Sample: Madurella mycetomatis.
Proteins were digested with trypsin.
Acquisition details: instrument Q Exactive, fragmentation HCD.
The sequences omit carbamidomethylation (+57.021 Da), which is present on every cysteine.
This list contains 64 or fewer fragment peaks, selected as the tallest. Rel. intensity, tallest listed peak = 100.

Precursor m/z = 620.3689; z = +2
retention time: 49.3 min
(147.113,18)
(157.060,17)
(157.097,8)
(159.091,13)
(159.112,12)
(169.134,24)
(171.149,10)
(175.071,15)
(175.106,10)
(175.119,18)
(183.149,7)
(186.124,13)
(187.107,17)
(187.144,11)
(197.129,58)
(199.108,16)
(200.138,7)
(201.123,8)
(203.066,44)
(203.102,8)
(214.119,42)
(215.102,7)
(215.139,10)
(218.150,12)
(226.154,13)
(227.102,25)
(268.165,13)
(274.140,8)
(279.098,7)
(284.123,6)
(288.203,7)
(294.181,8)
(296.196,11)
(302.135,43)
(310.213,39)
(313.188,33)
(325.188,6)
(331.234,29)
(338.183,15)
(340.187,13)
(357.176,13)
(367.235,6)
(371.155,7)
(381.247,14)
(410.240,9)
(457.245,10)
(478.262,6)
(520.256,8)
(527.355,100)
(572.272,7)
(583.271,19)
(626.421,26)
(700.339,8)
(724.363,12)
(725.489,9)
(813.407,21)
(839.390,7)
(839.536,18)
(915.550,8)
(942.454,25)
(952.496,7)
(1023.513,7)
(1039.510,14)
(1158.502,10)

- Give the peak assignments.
  * 147.113 = y1
* 218.150 = y2
* 331.234 = y3
* 527.355 = y5
* 626.421 = y6
* 725.489 = y7
* 839.536 = y8
* 203.066 = b2
* 302.135 = b3
* 200.138 = y2-H2O
* 201.123 = y2-NH3
* 284.123 = b3-H2O
* 175.071 = a2
* 274.140 = a3
* 296.196 = internal VVP
* 310.213 = internal PVI
* 313.188 = internal VVN
* 381.247 = internal PVIA
* 410.240 = internal NVVP

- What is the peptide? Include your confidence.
  SDVVNVVPVIAK
Match probability: 0.99
Runners-up: none in contention

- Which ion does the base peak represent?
  Ion: y5. m/z: 527.355. Corresponds to the last 5 residues (PVIAK), charge 1+.

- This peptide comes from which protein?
  Septin spn2 (MMYC01_206316, A0A175W273), residues 170 to 181.

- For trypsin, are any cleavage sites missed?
  No missed cleavages.

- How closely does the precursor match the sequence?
  The deviation from the calculated m/z of 620.3690 is -0.2 ppm.